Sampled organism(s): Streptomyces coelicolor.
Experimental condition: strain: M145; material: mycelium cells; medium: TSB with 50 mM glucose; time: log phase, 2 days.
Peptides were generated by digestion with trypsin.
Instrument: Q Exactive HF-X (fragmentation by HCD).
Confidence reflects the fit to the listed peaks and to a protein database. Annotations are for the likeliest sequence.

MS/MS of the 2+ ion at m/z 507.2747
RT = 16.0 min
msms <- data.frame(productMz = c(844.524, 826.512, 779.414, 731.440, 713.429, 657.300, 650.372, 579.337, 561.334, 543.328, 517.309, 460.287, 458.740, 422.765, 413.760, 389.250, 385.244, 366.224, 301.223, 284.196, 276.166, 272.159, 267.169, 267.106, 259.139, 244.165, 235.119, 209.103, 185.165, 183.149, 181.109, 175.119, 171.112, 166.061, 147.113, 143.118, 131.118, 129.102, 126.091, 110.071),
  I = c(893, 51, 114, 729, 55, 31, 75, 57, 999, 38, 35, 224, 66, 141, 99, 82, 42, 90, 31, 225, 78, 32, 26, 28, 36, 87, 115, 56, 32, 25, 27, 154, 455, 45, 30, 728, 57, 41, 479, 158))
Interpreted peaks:
147.113 → y1 +K
244.165 → y2 +P
209.103 → b2 +HA
657.300 → b6
129.102 → y1-18
181.109 → a2
110.071 → Imm-H
Top candidate: HASVFDLPK [fairly high]
Modifications: none | Calculated monoisotopic mass: 1012.5342 Da | Share of listed intensity explained: 6% | Backbone bonds with an ion: 4 of 8 | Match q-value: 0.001 | Observed mass: 1012.535 Da